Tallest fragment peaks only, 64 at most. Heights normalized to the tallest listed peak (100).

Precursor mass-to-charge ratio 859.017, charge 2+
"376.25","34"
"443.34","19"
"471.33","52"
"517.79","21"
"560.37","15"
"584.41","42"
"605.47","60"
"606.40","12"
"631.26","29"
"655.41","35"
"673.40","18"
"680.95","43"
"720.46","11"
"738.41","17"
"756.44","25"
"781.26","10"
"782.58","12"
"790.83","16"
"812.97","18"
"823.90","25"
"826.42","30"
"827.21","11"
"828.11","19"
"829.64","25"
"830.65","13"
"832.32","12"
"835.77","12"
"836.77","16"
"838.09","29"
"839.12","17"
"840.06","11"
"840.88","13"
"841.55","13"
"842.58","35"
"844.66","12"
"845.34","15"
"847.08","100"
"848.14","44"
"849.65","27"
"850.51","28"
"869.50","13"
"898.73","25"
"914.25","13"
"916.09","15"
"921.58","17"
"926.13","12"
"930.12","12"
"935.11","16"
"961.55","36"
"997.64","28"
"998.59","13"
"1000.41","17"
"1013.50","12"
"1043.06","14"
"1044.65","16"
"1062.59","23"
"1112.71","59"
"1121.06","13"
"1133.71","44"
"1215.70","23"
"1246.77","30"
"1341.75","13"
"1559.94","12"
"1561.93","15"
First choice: (tmt)-AGLLATLQDTQK(tmt), 0.99
PTMs: a TMT 6/10/11-plex tag on the N-terminus and a TMT 6/10/11-plex tag on K12
Explained intensity: 39%
Protein match: Protein bicaudal D homolog 2 (BICD2, Q8TD16)
Location: 360-371
Taxon: Homo sapiens
Precursor neutral mass: 1716.019 Da
Residues the ladder does not order: A1-L3, T10-Q11
Peak annotations:
"376.25","34" y1
"443.34","19" a3
"471.33","52" b3
"517.79","21" unassigned
"560.37","15" unassigned
"584.41","42" b4
"605.47","60" y3
"606.40","12" y3 13C
"631.26","29" unassigned
"655.41","35" b5
"673.40","18" unassigned
"680.95","43" unassigned
"720.46","11" y4
"738.41","17" b6-H2O
"756.44","25" b6
"781.26","10" unassigned
"782.58","12" unassigned
"790.83","16" unassigned
"812.97","18" unassigned
"823.90","25" unassigned
"826.42","30" unassigned
"827.21","11" unassigned
"828.11","19" unassigned
"829.64","25" unassigned
"830.65","13" unassigned
"832.32","12" unassigned
"835.77","12" unassigned
"836.77","16" unassigned
"838.09","29" unassigned
"839.12","17" unassigned
"840.06","11" unassigned
"840.88","13" unassigned
"841.55","13" a7
"842.58","35" unassigned
"844.66","12" unassigned
"845.34","15" unassigned
"847.08","100" unassigned
"848.14","44" unassigned
"849.65","27" unassigned
"850.51","28" unassigned
"869.50","13" b7
"898.73","25" unassigned
"914.25","13" unassigned
"916.09","15" unassigned
"921.58","17" unassigned
"926.13","12" unassigned
"930.12","12" unassigned
"935.11","16" unassigned
"961.55","36" y6
"997.64","28" b8
"998.59","13" b8 13C
"1000.41","17" unassigned
"1013.50","12" unassigned
"1043.06","14" unassigned
"1044.65","16" unassigned
"1062.59","23" y7
"1112.71","59" b9
"1121.06","13" unassigned
"1133.71","44" y8
"1215.70","23" unassigned
"1246.77","30" y9
"1341.75","13" b11
"1559.94","12" unassigned
"1561.93","15" unassigned

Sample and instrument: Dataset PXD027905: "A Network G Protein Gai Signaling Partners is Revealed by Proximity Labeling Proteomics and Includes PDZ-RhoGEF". The sample derives from Homo sapiens. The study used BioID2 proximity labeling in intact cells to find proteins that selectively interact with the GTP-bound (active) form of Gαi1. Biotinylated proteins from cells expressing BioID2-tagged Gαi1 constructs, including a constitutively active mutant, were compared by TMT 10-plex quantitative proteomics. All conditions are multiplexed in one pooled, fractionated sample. Cleaved with trypsin. Fragmentation: CID; instrument: Orbitrap Fusion. Fragment masses are of low resolution, good to about 0.5 m/z.